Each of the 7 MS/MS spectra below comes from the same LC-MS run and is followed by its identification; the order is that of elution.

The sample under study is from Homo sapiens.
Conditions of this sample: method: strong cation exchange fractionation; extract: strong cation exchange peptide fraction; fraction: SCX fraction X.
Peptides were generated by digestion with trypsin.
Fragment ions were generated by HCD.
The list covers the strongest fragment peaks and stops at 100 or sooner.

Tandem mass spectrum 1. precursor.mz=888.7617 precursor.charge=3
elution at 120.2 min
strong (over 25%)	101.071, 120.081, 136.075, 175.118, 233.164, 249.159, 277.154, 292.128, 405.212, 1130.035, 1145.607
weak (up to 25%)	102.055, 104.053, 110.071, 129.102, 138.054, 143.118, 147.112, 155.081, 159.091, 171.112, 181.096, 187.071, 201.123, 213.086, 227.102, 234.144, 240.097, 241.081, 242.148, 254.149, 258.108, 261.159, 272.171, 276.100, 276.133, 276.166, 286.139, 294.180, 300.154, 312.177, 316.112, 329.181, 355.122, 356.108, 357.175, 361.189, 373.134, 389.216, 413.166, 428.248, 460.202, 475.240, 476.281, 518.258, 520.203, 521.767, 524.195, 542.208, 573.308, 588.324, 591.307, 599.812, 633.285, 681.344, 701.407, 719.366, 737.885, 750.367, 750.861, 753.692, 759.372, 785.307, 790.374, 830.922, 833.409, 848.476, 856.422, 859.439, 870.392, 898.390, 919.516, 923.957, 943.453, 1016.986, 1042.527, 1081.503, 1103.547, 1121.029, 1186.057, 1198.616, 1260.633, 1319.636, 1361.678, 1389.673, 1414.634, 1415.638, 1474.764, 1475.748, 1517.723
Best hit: IYQPEGEEGWLYGVVSHQDSITR as its M+1 isotope
P(correct): 90%
Modified residues: none
Elemental formula: C119H175N31O39
Bond coverage: 18 of 22
Source protein: Lysine-specific demethylase 3B (KDM3B, Q7LBC6)
Taxon: Homo sapiens
Observed mass: 2663.263 Da (M+1 peak)
Peak labels: 101.07 -> immonium Q; 102.06 -> immonium E; 110.07 -> immonium H; 136.08 -> immonium Y; 159.09 -> immonium W; 175.12 -> y1; 249.16 -> a2; 276.17 -> y2; 277.15 -> b2; 316.11 -> internal EGE; 373.13 -> internal GEEG; 405.21 -> b3; 413.17 -> internal PEGE; 476.28 -> y4; 521.77 -> y9++; 542.21 -> internal PEGEE; 591.31 -> y5; 599.81 -> y11++; 681.34 -> y12++; 719.37 -> y6; 737.89 -> y13++; 753.69 -> y20+++; 830.92 -> y14++; 856.42 -> y7; 859.44 -> y15++; 923.96 -> y16++; 943.45 -> y8; 1016.99 -> y18++; 1042.53 -> y9; 1081.50 -> y19++; 1121.03 -> y20-H2O++; 1130.04 -> y20++; 1198.62 -> y11; 1361.68 -> y12; 1474.76 -> y13

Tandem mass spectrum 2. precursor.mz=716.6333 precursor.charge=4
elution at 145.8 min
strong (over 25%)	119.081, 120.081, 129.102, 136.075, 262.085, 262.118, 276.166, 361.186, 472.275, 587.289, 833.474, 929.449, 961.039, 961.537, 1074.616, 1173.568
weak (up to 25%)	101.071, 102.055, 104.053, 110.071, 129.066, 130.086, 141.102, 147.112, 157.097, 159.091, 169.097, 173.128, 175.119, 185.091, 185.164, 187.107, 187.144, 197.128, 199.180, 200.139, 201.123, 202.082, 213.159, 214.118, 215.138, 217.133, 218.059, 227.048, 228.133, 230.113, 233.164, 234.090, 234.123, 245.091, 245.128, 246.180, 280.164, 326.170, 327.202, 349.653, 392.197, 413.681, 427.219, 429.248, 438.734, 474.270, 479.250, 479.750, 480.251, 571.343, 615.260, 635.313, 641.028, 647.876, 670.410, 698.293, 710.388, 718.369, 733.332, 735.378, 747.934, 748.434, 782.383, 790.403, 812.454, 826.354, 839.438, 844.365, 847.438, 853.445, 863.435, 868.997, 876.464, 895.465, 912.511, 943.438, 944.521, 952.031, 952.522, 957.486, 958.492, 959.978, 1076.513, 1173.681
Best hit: SPEETATQVPSLESLTLKLEHEVVAR
P(correct): 99%
Modified residues: none
Elemental formula: C124H207N33O44
Precursor mass error: +2.3 ppm
Bond coverage: 13 of 25
Source protein: Chromodomain-helicase-DNA-binding protein 8 (CHD8, Q9HCK8)
Taxon: Homo sapiens
Observed mass: 2862.504 Da
Peak labels: 101.07 -> immonium Q; 102.06 -> immonium E; 110.07 -> immonium H; 157.10 -> a2; 175.12 -> y1; 185.09 -> b2; 427.22 -> internal PSLE; 615.26 -> b6; 641.03 -> y17+++; 647.88 -> y11++; 698.29 -> b7-H2O; 710.39 -> y6; 747.93 -> y13++; 748.43 -> y13++ M+1; 812.45 -> y14++; 826.35 -> b8-H2O; 839.44 -> y7; 844.37 -> b8; 869.00 -> y15++; 912.51 -> y16++; 943.44 -> b9; 952.03 -> y17-H2O++; 952.52 -> y8; 961.04 -> y17++; 961.54 -> y17++ M+1

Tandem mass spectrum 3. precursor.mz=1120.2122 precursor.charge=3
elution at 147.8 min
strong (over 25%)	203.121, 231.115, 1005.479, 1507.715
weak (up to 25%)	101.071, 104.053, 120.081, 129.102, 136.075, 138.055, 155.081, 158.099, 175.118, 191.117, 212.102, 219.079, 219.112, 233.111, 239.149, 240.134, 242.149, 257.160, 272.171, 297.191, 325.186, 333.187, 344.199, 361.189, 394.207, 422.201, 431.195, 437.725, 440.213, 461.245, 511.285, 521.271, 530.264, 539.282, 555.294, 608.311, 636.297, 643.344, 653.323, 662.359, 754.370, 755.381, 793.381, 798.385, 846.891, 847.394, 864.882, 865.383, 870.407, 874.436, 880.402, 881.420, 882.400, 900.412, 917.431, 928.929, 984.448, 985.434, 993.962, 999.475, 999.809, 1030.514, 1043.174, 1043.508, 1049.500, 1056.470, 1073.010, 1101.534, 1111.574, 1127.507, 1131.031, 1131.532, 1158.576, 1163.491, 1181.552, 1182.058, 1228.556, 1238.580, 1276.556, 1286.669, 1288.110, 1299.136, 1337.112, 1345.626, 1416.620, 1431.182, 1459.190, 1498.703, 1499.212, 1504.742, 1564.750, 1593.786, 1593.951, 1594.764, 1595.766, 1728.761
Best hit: MVIPGGIDVNTYLQKPSQGMTAADDFFQGTR as its M+1 isotope
P(correct): 90%
Modified residues: none
Elemental formula: C147H229N39O47S2
Bond coverage: 23 of 30
Source protein: Dihydropyrimidinase-related protein 1 (CRMP1, Q14194)
Taxon: Homo sapiens
Observed mass: 3357.615 Da (M+1 peak)
Peak labels: 101.07 -> immonium Q; 104.05 -> immonium M; 120.08 -> immonium F; 136.08 -> immonium Y; 155.08 -> internal PG; 175.12 -> y1; 203.12 -> a2; 212.10 -> internal PGG; 231.12 -> b2; 242.15 -> internal LQ; 257.16 -> internal QK; 325.19 -> internal IPGG; 333.19 -> y3; 344.20 -> b3; 440.21 -> internal PGGID; 461.25 -> y4; 539.28 -> internal PGGIDV; 555.29 -> b6; 608.31 -> y5; 755.38 -> y6; 864.88 -> y16++; 865.38 -> y16++ M+1; 870.41 -> y7; 928.93 -> y17++; 984.45 -> y18-NH3++; 985.43 -> y8; 1005.48 -> y28+++; 1043.17 -> y29+++; 1043.51 -> y29+++ M+1; 1049.50 -> y19++; 1056.47 -> y9; 1127.51 -> y10; 1131.03 -> y20++; 1131.53 -> y20++ M+1; 1181.55 -> y21++; 1182.06 -> y21++ M+1; 1228.56 -> y11; 1238.58 -> y22++; 1288.11 -> y23++; 1337.11 -> y24-NH3++; 1345.63 -> y24++; 1416.62 -> y13; 1459.19 -> y27++; 1498.70 -> y28-H2O++; 1499.21 -> y28-NH3++; 1507.72 -> y28++; 1728.76 -> y16

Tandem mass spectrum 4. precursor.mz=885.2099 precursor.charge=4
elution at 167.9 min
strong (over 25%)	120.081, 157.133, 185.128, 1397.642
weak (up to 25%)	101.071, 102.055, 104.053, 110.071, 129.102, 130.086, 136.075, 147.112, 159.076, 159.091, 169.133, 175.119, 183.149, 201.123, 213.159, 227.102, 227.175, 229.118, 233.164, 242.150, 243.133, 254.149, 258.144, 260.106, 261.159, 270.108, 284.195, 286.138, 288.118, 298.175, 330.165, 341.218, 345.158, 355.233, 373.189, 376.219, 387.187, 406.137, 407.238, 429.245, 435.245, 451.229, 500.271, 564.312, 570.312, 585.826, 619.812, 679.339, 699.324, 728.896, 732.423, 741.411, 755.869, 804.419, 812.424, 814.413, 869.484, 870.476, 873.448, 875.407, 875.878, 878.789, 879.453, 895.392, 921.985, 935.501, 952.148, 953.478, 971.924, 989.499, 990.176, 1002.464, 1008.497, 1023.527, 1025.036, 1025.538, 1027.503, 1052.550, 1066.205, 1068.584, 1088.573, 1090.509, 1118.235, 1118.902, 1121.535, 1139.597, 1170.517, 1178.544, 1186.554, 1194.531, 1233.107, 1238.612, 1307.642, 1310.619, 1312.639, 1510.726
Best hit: ALGTEVIQLFPEKGNMGKILPEYLSNWTMEK as its M+1 isotope
P(correct): 90%
Modified residues: none
Elemental formula: C161H254N38O47S2
Bond coverage: 10 of 30
Source protein: Apoptosis-inducing factor 1, mitochondrial (AIFM1, O95831)
Taxon: Homo sapiens
Observed mass: 3536.810 Da (M+1 peak)
Peak labels: 101.07 -> immonium Q; 102.06 -> immonium E; 104.05 -> immonium M; 120.08 -> immonium F; 129.10 -> y1-H2O; 130.09 -> y1-NH3; 136.08 -> immonium Y; 147.11 -> y1; 157.13 -> a2; 159.09 -> immonium W; 185.13 -> b2; 242.15 -> b3; 258.14 -> y2-H2O; 270.11 -> internal GTE-H2O; 288.12 -> internal GTE; 330.17 -> internal TEV; 341.22 -> internal VIQ; 355.23 -> internal IQL; 387.19 -> internal GTEV; 699.32 -> y11++; 755.87 -> y12++; 895.39 -> y7; 989.50 -> y25+++; 1008.50 -> y8; 1027.50 -> y17++; 1118.24 -> y29+++; 1233.11 -> y21++; 1397.64 -> y11; 1510.73 -> y12

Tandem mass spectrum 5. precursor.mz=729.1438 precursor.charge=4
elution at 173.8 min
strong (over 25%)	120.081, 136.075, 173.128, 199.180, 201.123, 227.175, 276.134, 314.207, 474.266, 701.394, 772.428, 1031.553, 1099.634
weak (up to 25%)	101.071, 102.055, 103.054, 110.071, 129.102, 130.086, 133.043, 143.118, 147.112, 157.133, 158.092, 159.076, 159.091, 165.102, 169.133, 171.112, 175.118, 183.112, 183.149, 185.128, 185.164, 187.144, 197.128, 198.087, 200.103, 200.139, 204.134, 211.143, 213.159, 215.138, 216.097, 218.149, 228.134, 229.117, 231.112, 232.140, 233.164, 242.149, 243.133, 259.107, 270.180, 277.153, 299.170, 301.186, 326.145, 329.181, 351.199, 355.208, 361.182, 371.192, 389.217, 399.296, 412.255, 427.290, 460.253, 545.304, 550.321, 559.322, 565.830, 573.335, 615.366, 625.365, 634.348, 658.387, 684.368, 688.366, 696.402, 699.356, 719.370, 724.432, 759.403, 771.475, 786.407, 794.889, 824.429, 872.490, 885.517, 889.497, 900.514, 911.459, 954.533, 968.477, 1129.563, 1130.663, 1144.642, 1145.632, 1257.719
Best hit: FQLAVEALEQEKQGLQSQIAQVLEGR as its M+1 isotope
P(correct): 90%
Modified residues: none
Elemental formula: C127H210N36O42
Bond coverage: 16 of 25
Source protein: Nestin (NES, P48681)
Taxon: Homo sapiens
Observed mass: 2912.546 Da (M+1 peak)
Peak labels: 101.07 -> immonium Q; 102.06 -> immonium E; 120.08 -> immonium F; 158.09 -> y1-NH3; 175.12 -> y1; 232.14 -> y2; 259.11 -> b2-NH3; 276.13 -> b2; 299.17 -> internal QGL; 329.18 -> internal LQS; 351.20 -> y6++; 361.18 -> y3; 371.19 -> internal LEQ; 389.22 -> b3; 412.26 -> internal QLAV; 460.25 -> b4; 474.27 -> y4; 559.32 -> b5; 573.34 -> y5; 684.37 -> y6-NH3; 688.37 -> b6; 701.39 -> y6; 759.40 -> b7; 772.43 -> y7; 786.41 -> b14++; 872.49 -> b8; 885.52 -> y8

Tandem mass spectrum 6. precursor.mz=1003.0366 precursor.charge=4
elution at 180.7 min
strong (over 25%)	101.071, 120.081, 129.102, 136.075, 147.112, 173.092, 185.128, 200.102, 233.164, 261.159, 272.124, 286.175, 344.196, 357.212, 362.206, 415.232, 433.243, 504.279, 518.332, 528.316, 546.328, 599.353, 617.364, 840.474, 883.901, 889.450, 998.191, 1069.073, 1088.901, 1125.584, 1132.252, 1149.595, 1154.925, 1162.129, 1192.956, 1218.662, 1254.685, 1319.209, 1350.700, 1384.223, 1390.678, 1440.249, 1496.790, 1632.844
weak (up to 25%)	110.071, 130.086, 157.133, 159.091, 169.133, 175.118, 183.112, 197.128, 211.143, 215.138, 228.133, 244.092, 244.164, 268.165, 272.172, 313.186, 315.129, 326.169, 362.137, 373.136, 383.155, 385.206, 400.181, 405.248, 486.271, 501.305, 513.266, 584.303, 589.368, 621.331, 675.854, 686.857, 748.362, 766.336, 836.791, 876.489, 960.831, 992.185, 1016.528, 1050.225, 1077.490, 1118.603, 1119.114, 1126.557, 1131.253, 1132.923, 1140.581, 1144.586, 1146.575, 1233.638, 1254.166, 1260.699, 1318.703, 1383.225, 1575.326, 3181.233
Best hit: FLTALAQDGVINEEALSVTELDRVYGGLTTKVQESLK as its M+1 isotope
P(correct): 90%
Modified residues: none
Elemental formula: C177H291N45O60
Bond coverage: 16 of 36
Source protein: Programmed cell death 6-interacting protein (PDCD6IP, Q8WUM4)
Taxon: Homo sapiens
Observed mass: 4008.117 Da (M+1 peak)
Peak labels: 101.07 -> immonium Q; 120.08 -> immonium F; 129.10 -> y1-H2O; 130.09 -> y1-NH3; 136.08 -> immonium Y; 147.11 -> y1; 157.13 -> internal AL-CO; 173.09 -> internal TA; 185.13 -> internal AL; 197.13 -> internal LT-H2O; 200.10 -> internal AQ; 215.14 -> internal LT; 228.13 -> internal IN; 233.16 -> a2; 244.09 -> internal QD; 261.16 -> b2; 268.17 -> internal LTA-H2O; 272.12 -> internal DGV; 286.18 -> internal LTA; 313.19 -> internal LAQ; 315.13 -> internal AQD; 344.20 -> b3-H2O; 357.21 -> internal TALA; 362.21 -> b3; 373.14 -> internal NEE; 385.21 -> internal DGVI; 400.18 -> internal QDGV; 405.25 -> a4; 415.23 -> b4-H2O; 433.24 -> b4; 518.33 -> a5; 528.32 -> b5-H2O; 546.33 -> b5; 589.37 -> a6; 599.35 -> b6-H2O; 617.36 -> b6; 998.19 -> y27+++; 1016.53 -> b10; 1050.23 -> y29+++; 1069.07 -> y19++; 1118.60 -> y20++; 1119.11 -> y20++ M+1; 1131.25 -> y31+++; 1154.93 -> y32+++; 1162.13 -> y21++; 1218.66 -> y22++; 1260.70 -> y12; 1318.70 -> y24++; 1319.21 -> y24++ M+1; 1383.23 -> y25++; 1440.25 -> y26++; 1496.79 -> y27++

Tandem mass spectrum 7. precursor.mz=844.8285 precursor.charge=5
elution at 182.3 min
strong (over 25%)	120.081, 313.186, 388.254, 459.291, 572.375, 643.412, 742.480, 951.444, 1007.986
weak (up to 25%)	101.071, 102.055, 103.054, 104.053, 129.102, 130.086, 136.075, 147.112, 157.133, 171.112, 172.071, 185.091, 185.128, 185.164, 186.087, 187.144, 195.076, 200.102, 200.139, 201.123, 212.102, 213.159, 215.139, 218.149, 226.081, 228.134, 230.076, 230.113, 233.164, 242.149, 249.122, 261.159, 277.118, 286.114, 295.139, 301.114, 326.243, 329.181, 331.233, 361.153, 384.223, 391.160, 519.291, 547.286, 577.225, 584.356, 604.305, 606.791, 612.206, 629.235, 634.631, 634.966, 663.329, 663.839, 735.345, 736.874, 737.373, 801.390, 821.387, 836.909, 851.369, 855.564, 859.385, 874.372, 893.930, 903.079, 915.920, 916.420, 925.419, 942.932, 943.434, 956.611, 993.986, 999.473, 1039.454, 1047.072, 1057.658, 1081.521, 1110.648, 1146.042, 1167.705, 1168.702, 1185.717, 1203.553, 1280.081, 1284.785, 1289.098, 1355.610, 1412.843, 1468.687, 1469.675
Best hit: AIQAYGMKPHDIFEANDLFENGNMTQVQTTLVALAGLAK
P(correct): 99%
Modified residues: none
Elemental formula: C187H295N49O58S2
Precursor mass error: -0.5 ppm
Bond coverage: 32 of 38
Source protein: Calponin-3 (CNN3, Q15417)
Taxon: Homo sapiens
Observed mass: 4219.106 Da
Peak labels: 101.07 -> immonium Q; 102.06 -> immonium E; 104.05 -> immonium M; 120.08 -> immonium F; 129.10 -> y1-H2O; 130.09 -> y1-NH3; 136.08 -> immonium Y; 147.11 -> y1; 157.13 -> a2; 171.11 -> internal VA; 172.07 -> internal NG; 185.13 -> b2; 185.16 -> internal LV-CO; 186.09 -> internal AN; 187.14 -> internal TL-CO; 200.10 -> internal QA; 200.14 -> y2-H2O; 201.12 -> y2-NH3; 212.10 -> internal TQ-H2O; 213.16 -> internal LV; 215.14 -> internal TL; 218.15 -> y2; 228.13 -> internal QV; 230.08 -> internal ND; 230.11 -> internal TQ; 233.16 -> internal IF-CO; 242.15 -> internal IQ; 249.12 -> internal FE-CO; 261.16 -> internal IF; 277.12 -> internal FE; 286.11 -> internal NGN; 301.11 -> internal AND; 313.19 -> b3; 329.18 -> internal TQV; 331.23 -> y3; 361.15 -> internal MTQ; 384.22 -> b4; 388.25 -> y4; 391.16 -> internal FEN; 459.29 -> y5; 519.29 -> a5; 547.29 -> b5; 572.38 -> y6; 584.36 -> y12-H2O++; 604.31 -> b6; 606.79 -> b11++; 634.63 -> b17+++; 634.97 -> b17+++ M+1; 643.41 -> y7; 663.33 -> b12++; 735.35 -> b7; 736.87 -> b13++; 737.37 -> b13++ M+1; 742.48 -> y8; 801.39 -> b14++; 821.39 -> b22+++; 836.91 -> b15++; 855.56 -> y9; 893.93 -> b16++; 903.08 -> b24+++; 942.93 -> b17-NH3++; 943.43 -> b17-NH3++ M+1; 951.44 -> b17++; 956.61 -> y10; 999.47 -> b18-NH3++; 1007.99 -> b18++; 1057.66 -> y11; 1081.52 -> b19++; 1146.04 -> b20++; 1167.71 -> y12-H2O; 1168.70 -> y12-H2O M+1; 1185.72 -> y12; 1280.08 -> b23-NH3++; 1284.79 -> y13; 1412.84 -> y14